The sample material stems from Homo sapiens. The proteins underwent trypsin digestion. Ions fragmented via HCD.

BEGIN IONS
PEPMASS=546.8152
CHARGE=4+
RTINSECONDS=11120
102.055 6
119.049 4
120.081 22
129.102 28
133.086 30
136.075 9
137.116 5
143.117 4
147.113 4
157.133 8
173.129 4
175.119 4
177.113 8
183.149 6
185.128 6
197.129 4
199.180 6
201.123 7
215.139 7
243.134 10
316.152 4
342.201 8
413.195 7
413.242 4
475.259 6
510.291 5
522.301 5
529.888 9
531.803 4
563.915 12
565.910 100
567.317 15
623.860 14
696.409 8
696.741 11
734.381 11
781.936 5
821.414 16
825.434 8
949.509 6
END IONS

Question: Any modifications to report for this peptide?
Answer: Nope.

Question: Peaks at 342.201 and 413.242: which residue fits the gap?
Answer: Here the gap is 71.041, a match for alanine (A) with its residue mass of 71.037.

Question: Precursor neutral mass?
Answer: Evaluating 4 × (m/z − 1.00728) gives 2183.232 Da.

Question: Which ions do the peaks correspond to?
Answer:
175.12	y1
522.30	y4
734.38	y6
821.41	y7
949.51	y8
475.26	y8^2
531.80	y9^2
567.32	y10^2
623.86	y11^2
243.13	b2
342.20	b3
413.24	b4
510.29	b5
825.43	b8
215.14	a2
316.15	int. ISD
102.06	immonium E
120.08	immonium F

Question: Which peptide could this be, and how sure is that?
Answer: LEVAPISDIIAIKSPDTFVR
ID confidence: high

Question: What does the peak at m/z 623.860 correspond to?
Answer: m/z 623.860 = y11^2; the last 11 residues (IAIKSPDTFVR), charge 2+.

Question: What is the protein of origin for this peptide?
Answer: Electron transfer flavoprotein subunit alpha, mitochondrial (ETFA, P13804), residues 127 to 146.

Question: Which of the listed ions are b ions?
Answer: b2, b3, b4, b5 and b8.